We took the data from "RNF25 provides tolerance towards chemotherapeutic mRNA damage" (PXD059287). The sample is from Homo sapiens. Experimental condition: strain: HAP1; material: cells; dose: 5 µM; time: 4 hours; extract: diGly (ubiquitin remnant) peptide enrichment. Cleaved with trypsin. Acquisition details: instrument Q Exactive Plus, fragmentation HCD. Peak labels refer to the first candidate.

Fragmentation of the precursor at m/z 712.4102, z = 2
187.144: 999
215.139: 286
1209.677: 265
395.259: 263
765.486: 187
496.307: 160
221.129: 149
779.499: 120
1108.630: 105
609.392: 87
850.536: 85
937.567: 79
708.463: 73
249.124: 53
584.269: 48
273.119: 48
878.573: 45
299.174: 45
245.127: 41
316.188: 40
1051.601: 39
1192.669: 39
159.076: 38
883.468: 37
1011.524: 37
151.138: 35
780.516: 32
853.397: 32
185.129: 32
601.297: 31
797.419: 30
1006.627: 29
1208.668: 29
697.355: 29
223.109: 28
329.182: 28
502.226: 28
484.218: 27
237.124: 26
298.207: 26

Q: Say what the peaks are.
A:
y1 151.14
int. TG 159.08
a2 187.14
b2 215.14
int. PF 245.13
int. TGN 273.12
y2 298.21
b3 316.19
int. SAAV 329.18
y3 395.26
y4 496.31
y5 609.39
y6 708.46
y7 779.50
b9-H2O 797.42
y8 850.54
y9 937.57
y10 1051.60
y11 1108.63
y12 1209.68

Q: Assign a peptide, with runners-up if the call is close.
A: TITGNSAAVITPFK[Label:2H(4)]
Confidence: almost certain

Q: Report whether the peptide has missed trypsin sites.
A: No missed sites.

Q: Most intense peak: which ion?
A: m/z 187.144 is labelled a2, which refers to the first 2 residues (TI), charge 1+, minus CO.